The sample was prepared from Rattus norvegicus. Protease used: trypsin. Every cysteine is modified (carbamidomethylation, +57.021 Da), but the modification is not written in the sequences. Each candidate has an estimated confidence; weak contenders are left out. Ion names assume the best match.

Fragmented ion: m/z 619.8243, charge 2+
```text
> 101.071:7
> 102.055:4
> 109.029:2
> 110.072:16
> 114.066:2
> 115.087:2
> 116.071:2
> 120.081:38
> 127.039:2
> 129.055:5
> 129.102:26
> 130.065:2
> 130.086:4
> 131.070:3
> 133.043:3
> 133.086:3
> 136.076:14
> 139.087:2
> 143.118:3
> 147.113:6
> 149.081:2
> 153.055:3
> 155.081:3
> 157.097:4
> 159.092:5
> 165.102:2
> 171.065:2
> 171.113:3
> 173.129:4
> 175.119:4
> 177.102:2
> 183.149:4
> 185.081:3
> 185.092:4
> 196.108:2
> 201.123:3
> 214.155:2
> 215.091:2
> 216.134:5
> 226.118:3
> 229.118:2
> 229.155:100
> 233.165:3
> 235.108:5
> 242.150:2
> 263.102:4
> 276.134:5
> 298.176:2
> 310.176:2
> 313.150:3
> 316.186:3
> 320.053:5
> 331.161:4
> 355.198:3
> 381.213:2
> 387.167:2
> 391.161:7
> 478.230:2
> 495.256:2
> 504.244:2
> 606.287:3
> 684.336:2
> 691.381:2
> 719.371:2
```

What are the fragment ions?
229.155 y2; 316.186 y3; 216.134 b2; 331.161 b3; 478.230 b4; 606.287 b5; 719.371 b6; 298.176 y3-H2O; 355.198 y4-H2O; 313.150 b3-H2O; 691.381 a6; 157.097 int SP-CO; 185.092 int SP; 214.155 int QL-CO; 235.108 int DF-CO; 242.150 int QL; 263.102 int DF; 276.134 int FQ; 391.161 int DFQ; 504.244 int DFQL; 101.071 immonium Q; 120.081 immonium F

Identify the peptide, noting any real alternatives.
SKDFQLFGSPL
Match probability: 0.99

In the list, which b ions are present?
b2, b3, b4, b5 and b6.

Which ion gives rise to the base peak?
mz=229.155; ion=y2; description=the last 2 residues (PL), charge 1+

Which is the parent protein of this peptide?
Serotransferrin (Tf, P12346), residues 298 to 308; the same sequence is also encoded elsewhere (other genes: 1).

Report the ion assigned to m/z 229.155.
The ion observed at m/z 229.155 is y2. It represents the last 2 residues (PL), charge 1+.